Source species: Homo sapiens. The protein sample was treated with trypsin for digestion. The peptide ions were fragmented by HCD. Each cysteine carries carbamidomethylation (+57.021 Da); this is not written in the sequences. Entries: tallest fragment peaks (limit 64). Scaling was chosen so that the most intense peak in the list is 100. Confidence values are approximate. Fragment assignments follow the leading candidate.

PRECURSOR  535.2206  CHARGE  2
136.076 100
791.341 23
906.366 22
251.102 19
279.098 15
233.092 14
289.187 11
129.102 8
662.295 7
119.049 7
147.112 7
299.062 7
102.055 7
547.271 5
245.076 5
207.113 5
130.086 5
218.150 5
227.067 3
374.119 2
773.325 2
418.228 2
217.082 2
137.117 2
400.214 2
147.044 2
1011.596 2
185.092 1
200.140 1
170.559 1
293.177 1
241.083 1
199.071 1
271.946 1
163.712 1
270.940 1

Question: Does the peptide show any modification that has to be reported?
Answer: No, none.

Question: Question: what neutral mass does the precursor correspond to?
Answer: 1068.427 Da = 2 × (m/z − 1.00728).

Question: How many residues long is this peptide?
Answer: 9 residues in total.

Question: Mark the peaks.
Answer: 147.112 [y1 +K] | 218.150 [y2 +A] | 289.187 [y3 +A] | 418.228 [y4 +E] | 547.271 [y5 +E] | 662.295 [y6 +D] | 791.341 [y7 +E] | 906.366 [y8 +D] | 279.098 [b2 +YD] | 129.102 [y1-H2O] | 130.086 [y1-NH3] | 200.140 [y2-H2O] | 400.214 [y4-H2O] | 773.325 [y7-H2O] | 251.102 [a2] | 217.082 [int. DE-CO] | 227.067 [int. DE-H2O] | 245.076 [int. DE] | 374.119 [int. EDE] | 102.055 [immonium E] | 136.076 [immonium Y]

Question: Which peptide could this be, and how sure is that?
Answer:
#1 YDEDEEAAK (0.99)

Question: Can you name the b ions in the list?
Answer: b2.

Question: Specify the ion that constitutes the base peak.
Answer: The peak at m/z 136.076 is immonium Y: the immonium ion of tyrosine.